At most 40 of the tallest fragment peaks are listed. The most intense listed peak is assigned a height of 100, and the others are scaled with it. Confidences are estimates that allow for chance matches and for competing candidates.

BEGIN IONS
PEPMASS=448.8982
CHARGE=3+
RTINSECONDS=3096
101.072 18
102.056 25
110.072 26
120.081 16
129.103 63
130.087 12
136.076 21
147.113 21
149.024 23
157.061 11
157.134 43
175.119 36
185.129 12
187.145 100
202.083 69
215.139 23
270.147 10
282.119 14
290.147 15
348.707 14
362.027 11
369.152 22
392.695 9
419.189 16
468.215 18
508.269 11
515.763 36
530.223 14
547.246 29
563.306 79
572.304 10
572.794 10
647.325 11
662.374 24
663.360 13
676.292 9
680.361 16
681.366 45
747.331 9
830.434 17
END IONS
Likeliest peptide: SNISSGHVPHGPR (0.90)
PTMs: none
Formula: C56H89N21O18
Calculated monoisotopic mass: 1343.6694 Da
Mass error: +2.5 ppm
Matched intensity: 32%
Bonds covered: 5 of 12
Protein: Double-stranded RNA-binding protein Staufen homolog 1 (Stau1, Q9Z108)
Residues whose order the peaks leave open: S1-N2, S4-H7, P9-P12
Labelled peaks:
- 110.072: imm. H
- 175.119: y1
- 202.083: b2
- 282.119: int(SGH)
- 369.152: int(SSGH)
- 515.763: y10++
- 563.306: y5
- 572.304: y11++
- 662.374: y6
Likely co-fragmented peptide: VKELQAEQEDR (3+, m/z 448.90): y2 290.147, y3 419.189, y4 547.246, y5 676.292, y6 747.331

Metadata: The origin of the sample is Mus musculus. The protease here was trypsin. Spectra were recorded on Q Exactive Plus using HCD fragmentation.